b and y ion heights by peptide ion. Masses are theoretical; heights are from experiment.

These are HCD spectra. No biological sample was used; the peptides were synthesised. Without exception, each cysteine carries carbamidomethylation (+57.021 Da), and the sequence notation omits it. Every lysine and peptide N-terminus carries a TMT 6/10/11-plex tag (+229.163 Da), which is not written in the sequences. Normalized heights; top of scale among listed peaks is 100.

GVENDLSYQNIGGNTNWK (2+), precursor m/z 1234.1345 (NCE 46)
287.192;64 b1
376.276;34 y1
386.260;35 b2
515.303;30 b3
562.355;16 y2
629.346;20 b4
676.398;6 y3
744.373;100 b5
777.446;3 y4
857.457;13 b6
944.489;12 b7
1005.531;3 y7
1107.552;2 b8

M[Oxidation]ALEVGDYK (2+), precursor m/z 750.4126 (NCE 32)
376.276;21 y1
377.206;15 b1
448.243;11 b2
539.339;100 y2
561.327;8 b3
654.366;7 y3
690.369;12 b4
711.387;40 y4
789.438;5 b5
810.456;26 y5
939.498;20 y6
961.486;16 b7
1052.583;17 y7
1123.620;28 y8

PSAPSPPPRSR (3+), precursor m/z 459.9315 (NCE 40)
175.119;21 y1
258.156;3 y4(2+)
262.151;6 y2
306.682;17 y5(2+)
355.209;46 y6(2+)
398.725;2 y7(2+)
414.255;23 b2
447.251;15 y8(2+)
482.770;8 y9(2+)
485.292;100 b3
515.305;16 y4
526.286;4 y10(2+)
558.822;2 b9(2+)
582.345;5 b4
612.358;38 y5
669.377;45 b5
709.410;14 y6
796.442;5 y7
893.495;9 y8
1051.564;1 y10

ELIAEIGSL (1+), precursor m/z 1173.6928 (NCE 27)
359.213;13 b1
389.239;1 y4
472.297;26 b2
585.381;57 b3
589.319;1 y6
656.418;41 b4
785.461;100 b5
815.487;2 y8
898.545;96 b6
955.566;31 b7
1042.598;27 b8

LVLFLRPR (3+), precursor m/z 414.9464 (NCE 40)
136.589;1 y2(2+)
175.119;36 y1
214.640;1 y3(2+)
271.182;5 y4(2+)
272.172;42 y2
343.254;93 b1
344.716;5 y5(2+)
401.258;10 y6(2+)
428.273;3 y3
442.323;100 b2
450.793;14 y7(2+)
486.334;2 b6(2+)
541.357;7 y4
555.407;43 b3
688.425;11 y5
702.475;9 b4
801.509;11 y6
815.559;2 b5
900.578;5 y7